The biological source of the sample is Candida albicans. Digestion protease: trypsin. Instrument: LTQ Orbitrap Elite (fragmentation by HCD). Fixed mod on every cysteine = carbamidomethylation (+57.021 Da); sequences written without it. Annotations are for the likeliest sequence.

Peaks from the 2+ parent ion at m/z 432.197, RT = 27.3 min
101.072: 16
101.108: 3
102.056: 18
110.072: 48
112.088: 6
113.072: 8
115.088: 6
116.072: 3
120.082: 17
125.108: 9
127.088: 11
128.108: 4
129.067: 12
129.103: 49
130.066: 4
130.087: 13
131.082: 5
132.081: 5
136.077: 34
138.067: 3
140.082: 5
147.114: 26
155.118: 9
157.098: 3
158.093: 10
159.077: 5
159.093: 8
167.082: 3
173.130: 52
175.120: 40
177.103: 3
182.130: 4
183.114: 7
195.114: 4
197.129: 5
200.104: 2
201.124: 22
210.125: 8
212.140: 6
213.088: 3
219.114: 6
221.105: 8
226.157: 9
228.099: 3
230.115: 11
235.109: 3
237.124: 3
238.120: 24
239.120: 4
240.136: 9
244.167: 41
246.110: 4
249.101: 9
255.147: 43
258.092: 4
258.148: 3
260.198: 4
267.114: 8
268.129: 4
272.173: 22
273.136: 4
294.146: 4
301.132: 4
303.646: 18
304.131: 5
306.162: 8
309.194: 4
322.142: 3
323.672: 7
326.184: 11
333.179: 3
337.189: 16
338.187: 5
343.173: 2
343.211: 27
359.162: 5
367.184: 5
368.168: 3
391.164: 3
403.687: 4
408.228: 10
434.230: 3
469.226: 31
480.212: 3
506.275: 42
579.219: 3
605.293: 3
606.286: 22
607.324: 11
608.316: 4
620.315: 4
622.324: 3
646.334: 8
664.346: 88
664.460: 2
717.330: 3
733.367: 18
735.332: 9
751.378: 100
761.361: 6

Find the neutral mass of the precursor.
First m/z − 1.00728, then × 2: 862.379 Da.

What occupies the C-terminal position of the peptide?
Residue: arginine (R).

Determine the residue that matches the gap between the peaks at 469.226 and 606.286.
The step is 137.060; histidine (H) has residue mass 137.059 and matches it.

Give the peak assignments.
101.072 a2 | 102.056 imm E | 110.072 imm H | 112.088 imm R-17 | 129.067 b2 | 136.077 imm Y | 158.093 y1-17 | 175.120 y1 | 230.115 a3 | 303.646 y4^2+ | 306.162 y2 | 359.162 y5-18^2+ | 368.168 y5^2+ | 403.687 y6^2+ | 469.226 y3 | 606.286 y4 | 735.332 y5

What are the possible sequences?
1) GAEHYMR (confidence 0.99)

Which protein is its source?
High-affinity glucose transporter 1 (HGT1, A0A1D8PCL1), residues 55 to 61.